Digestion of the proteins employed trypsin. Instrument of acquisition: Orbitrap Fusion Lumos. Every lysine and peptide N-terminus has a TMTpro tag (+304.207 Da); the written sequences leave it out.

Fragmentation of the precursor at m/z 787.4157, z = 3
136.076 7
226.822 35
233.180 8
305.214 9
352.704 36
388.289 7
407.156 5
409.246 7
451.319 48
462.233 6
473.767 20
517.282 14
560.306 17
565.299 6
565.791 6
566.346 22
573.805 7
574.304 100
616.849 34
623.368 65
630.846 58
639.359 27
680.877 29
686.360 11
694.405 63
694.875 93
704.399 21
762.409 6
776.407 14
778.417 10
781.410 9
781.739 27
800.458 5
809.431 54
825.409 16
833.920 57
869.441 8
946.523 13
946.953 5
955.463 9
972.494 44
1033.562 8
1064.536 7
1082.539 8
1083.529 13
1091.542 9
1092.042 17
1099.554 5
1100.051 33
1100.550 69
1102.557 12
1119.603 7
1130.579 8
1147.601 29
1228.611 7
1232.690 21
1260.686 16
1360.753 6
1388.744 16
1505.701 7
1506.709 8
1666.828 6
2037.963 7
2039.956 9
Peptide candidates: {"RQDIESNLQYDAGDK": "99%"}
Modified residues: only the fixed ones | Bond coverage: 12 of 14 | Order not shown by the fragments: R1-D3
Peaks accounted for: {"136.076": "Y immonium", "305.214": "whole tag", "352.704": "b(3) 2+", "407.156": "int(QYD)", "409.246": "b(4) 2+", "451.319": "y(1)", "473.767": "b(5) 2+", "517.282": "b(6) 2+", "565.299": "b(7)-H2O 2+", "565.791": "b(7)-NH3 2+", "566.346": "y(2)", "574.304": "b(7) 2+", "623.368": "y(3)", "630.846": "b(8) 2+", "686.360": "b(9)-NH3 2+", "694.405": "y(4)", "694.875": "b(9) 2+", "704.399": "b(3)", "776.407": "b(10) 2+", "781.410": "p-H2O 3+", "781.739": "p-NH3 3+", "800.458": "b(4)-NH3", "809.431": "y(5)", "825.409": "b(11)-NH3 2+", "833.920": "b(11) 2+", "869.441": "b(12) 2+", "946.523": "b(5)", "946.953": "b(14)-NH3 2+", "955.463": "b(14) 2+", "972.494": "y(6)", "1033.562": "b(6)", "1082.539": "y(7)-H2O", "1083.529": "y(7)-NH3", "1100.550": "y(7)", "1119.603": "a(7)", "1130.579": "b(7)-NH3", "1147.601": "b(7)", "1232.690": "a(8)", "1260.686": "b(8)", "1360.753": "a(9)", "1388.744": "b(9)", "1666.828": "b(11)"}